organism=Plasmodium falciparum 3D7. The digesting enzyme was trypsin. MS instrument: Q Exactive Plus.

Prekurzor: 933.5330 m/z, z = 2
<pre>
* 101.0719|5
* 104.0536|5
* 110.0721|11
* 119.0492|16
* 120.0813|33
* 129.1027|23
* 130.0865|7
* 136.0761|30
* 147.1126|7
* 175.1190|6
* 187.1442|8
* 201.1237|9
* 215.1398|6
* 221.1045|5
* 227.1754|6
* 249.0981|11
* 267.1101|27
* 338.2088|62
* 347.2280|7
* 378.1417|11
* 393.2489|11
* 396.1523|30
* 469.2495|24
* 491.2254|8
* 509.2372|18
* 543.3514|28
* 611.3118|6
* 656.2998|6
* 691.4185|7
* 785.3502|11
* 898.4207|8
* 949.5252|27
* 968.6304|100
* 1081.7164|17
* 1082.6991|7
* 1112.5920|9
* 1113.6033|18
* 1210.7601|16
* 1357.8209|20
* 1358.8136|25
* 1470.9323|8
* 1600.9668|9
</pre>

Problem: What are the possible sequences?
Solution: EHELFEIPPLIIFLR (prob. 99%)

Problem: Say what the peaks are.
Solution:
ion	m/z
y1	175.1190
y8	968.6304
y9	1081.7164
y10	1210.7601
y11	1357.8209
y12	1470.9323
b2	267.1101
b3	396.1523
b4	509.2372
b5	656.2998
b6	785.3502
b7	898.4207
b2-H2O	249.0981
b3-H2O	378.1417
b4-H2O	491.2254
int LI	227.1754
imm H	110.0721
imm F	120.0813
y11 iso1	1358.8136

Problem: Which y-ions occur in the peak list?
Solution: y1, y8, y9, y10, y11 and y12.

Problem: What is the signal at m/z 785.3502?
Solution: m/z 785.3502 is due to b6, that is, the first 6 residues (EHELFE), charge 1+.

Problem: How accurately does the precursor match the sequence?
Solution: By calculation the m/z is 933.5298, which means an error of +3.4 ppm.